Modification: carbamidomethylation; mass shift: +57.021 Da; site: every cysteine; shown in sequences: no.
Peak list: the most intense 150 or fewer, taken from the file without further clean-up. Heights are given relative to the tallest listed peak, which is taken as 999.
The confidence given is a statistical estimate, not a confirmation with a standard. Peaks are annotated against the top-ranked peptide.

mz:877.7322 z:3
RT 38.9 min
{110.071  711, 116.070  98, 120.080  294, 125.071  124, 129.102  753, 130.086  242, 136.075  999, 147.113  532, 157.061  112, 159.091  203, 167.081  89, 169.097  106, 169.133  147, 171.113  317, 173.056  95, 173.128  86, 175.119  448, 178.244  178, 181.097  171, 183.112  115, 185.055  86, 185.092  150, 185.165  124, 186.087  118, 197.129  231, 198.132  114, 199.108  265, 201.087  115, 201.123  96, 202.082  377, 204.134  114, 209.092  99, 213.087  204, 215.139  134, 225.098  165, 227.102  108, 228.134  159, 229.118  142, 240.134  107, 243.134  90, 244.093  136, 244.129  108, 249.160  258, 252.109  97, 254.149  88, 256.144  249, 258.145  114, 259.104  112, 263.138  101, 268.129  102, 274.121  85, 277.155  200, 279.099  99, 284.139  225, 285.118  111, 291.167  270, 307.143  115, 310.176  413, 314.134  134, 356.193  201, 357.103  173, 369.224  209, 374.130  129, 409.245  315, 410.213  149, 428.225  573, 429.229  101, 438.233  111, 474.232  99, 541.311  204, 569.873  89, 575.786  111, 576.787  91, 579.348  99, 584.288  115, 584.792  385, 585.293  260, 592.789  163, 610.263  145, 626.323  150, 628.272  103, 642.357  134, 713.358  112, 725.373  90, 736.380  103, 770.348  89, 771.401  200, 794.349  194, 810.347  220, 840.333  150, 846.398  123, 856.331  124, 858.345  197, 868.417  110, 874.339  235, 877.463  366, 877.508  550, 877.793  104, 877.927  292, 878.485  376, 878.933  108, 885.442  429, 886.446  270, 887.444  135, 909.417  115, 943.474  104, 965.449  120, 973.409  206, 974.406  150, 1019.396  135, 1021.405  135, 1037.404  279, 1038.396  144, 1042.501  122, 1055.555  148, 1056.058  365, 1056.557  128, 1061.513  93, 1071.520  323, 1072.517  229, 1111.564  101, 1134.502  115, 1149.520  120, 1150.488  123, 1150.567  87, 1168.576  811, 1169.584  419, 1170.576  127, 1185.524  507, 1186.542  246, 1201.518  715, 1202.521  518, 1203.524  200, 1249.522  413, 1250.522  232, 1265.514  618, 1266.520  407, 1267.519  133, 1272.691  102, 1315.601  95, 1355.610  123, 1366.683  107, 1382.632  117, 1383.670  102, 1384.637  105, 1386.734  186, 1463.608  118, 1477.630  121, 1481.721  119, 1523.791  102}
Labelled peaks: y1 = 147.113; y2 = 204.134; y3 = 291.167; y4 = 428.225; y5 = 541.311; y6 = 642.357; y7 = 771.401; y8 = 885.442; y9 = 1071.520; y10 = 1168.576; y10^2 = 584.792; y12 = 1366.683; b6 = 874.339; b7 = 1037.404; b8 = 1150.488; b9 = 1265.514; b11 = 1463.608; y1-H2O = 129.102; y1-NH3 = 130.086; y4-H2O = 410.213; y8-NH3 = 868.417; y10-H2O = 1150.567; y10-H2O^2 = 575.786; b6-H2O = 856.331; b7-H2O = 1019.396; internal DPT = 314.134; internal PWNET = 628.272; imm. H = 110.071; imm. F = 120.080; imm. Y = 136.075; imm. W = 159.091; y4 13C = 429.229; y10^2 13C = 585.293; y8 13C = 886.446; y8 13C2 = 887.444; y9 13C = 1072.517; y10 13C = 1169.584; b9 13C = 1266.520; b9 13C2 = 1267.519
Top candidate: EFM(+31.99)RYDYIDPTPWNETIHSGK, strong, 85% or something else, very weak, 15%
Monoisotopic mass: 2630.1748 Da | Mass error: +0.0 ppm | Measured neutral mass: 2630.175 Da

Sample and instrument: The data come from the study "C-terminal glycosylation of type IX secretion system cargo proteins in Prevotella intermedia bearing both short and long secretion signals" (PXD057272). Taxonomy: Prevotella intermedia ATCC 25611 = DSM 20706. Sample details: strain: ATCC 25611; medium: brain-heart infusion and tryptic soy broth with hemin, vitamin K and cysteine; time: 24 h growth. The protease here was trypsin. Which instrument? Orbitrap Fusion Lumos.